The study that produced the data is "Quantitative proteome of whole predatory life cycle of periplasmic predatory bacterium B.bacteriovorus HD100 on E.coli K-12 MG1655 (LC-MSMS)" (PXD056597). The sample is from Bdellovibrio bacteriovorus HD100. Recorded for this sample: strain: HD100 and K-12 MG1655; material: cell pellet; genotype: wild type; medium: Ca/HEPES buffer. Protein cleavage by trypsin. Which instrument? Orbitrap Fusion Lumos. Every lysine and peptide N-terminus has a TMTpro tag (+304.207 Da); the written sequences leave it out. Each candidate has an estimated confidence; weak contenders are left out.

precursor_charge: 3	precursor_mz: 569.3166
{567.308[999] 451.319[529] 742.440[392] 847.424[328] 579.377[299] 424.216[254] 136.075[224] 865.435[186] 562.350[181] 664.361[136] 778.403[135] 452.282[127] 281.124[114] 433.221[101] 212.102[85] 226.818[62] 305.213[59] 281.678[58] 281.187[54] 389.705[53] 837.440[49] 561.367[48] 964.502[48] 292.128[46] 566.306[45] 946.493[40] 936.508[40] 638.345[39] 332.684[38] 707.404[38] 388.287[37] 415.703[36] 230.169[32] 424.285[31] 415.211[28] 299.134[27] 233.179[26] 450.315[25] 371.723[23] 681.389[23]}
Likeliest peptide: FDPNSVYQK (99%)
Mass error: -3.1 ppm
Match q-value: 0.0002
From protein: Succinylglutamic semialdehyde dehydrogenase (astD, Q6MRF6)
Position in protein: 381-389
Order taken from the database: none
Fragment assignments:
mz,ion
136.08,imm. Y
212.10,PN internal
281.12,PNS-H2O internal
281.68,y2-NH3++
292.13,YQ internal
299.13,PNS internal
305.21,intact tag
371.72,y3++
424.29,a1
451.32,y1
452.28,b1
561.37,y2-H2O
562.35,y2-NH3
567.31,b2
579.38,y2
664.36,b3
742.44,y3
778.40,b4
837.44,a5
847.42,b5-H2O
865.44,b5
936.51,a6
946.49,b6-H2O
964.50,b6